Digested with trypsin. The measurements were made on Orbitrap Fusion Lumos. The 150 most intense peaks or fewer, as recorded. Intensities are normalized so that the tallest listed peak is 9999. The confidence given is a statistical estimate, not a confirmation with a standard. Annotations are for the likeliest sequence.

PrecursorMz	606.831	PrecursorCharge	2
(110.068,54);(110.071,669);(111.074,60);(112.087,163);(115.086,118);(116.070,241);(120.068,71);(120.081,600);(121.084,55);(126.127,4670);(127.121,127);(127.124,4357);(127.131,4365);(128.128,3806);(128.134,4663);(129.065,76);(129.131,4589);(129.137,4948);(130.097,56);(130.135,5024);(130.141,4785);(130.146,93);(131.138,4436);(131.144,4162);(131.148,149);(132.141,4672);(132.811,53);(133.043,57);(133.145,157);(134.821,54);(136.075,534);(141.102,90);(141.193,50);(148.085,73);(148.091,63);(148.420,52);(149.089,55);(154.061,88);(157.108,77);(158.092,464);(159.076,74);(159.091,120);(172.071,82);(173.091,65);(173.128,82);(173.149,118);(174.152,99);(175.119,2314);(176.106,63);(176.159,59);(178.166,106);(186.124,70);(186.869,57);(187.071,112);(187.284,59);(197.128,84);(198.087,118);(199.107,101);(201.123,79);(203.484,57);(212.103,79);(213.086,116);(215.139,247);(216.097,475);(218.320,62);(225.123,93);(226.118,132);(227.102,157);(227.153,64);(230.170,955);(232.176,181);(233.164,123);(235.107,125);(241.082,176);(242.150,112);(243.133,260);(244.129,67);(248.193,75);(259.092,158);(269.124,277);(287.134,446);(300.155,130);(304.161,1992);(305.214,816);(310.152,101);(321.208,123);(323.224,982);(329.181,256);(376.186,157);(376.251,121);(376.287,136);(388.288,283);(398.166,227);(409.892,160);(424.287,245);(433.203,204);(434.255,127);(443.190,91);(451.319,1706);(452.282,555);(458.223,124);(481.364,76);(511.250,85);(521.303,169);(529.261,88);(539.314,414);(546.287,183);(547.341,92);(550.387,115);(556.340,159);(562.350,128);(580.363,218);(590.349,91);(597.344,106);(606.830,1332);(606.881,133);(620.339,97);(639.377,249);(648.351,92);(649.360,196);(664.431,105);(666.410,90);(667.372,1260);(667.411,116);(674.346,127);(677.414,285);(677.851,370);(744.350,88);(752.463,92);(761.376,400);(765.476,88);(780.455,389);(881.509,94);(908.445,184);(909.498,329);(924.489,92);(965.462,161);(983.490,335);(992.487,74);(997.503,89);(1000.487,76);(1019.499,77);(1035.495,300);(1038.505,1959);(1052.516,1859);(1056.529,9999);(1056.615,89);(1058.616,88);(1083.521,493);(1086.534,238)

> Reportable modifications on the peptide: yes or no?
Reportable modification: yes; a TMTpro tag on the N-terminus.

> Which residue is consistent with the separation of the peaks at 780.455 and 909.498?
Subtraction gives 129.043, which matches the residue mass of glutamate (E) (129.043).

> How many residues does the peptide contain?
It contains 7 residues.

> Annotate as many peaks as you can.
175.119 -> y1 +R | 304.161 -> y2 +E | 433.203 -> y3 +E | 546.287 -> y4 +L | 674.346 -> y5 +Q | 761.376 -> y6 +S | 452.282 -> b1 +(+304.21)-F | 539.314 -> b2 +S | 667.372 -> b3 +Q | 780.455 -> b4 +L | 909.498 -> b5 +E | 157.108 -> y1-H2O | 158.092 -> y1-NH3 | 287.134 -> y2-NH3 | 529.261 -> y4-NH3 | 744.350 -> y6-NH3 | 521.303 -> b2-H2O | 649.360 -> b3-H2O | 424.287 -> a1 | 639.377 -> a3 | 752.463 -> a4 | 881.509 -> a5 | 606.830 -> precursor²⁺ | 329.181 -> SQL internal | 458.223 -> SQLE internal | 112.087 -> immonium R-NH3 | 120.081 -> immonium F | 305.214 -> whole tag | 126.127 -> tag reporter | 127.121 -> tag reporter | 127.124 -> tag reporter | 127.131 -> tag reporter | 128.128 -> tag reporter | 128.134 -> tag reporter | 129.131 -> tag reporter | 129.137 -> tag reporter | 130.135 -> tag reporter | 130.141 -> tag reporter | 130.146 -> tag reporter | 131.138 -> tag reporter | 131.144 -> tag reporter | 131.148 -> tag reporter | 132.141 -> tag reporter | 133.145 -> tag reporter | 121.084 -> immonium F iso1

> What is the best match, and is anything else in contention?
(+304.21)-FSQLEER
Conf.: 99%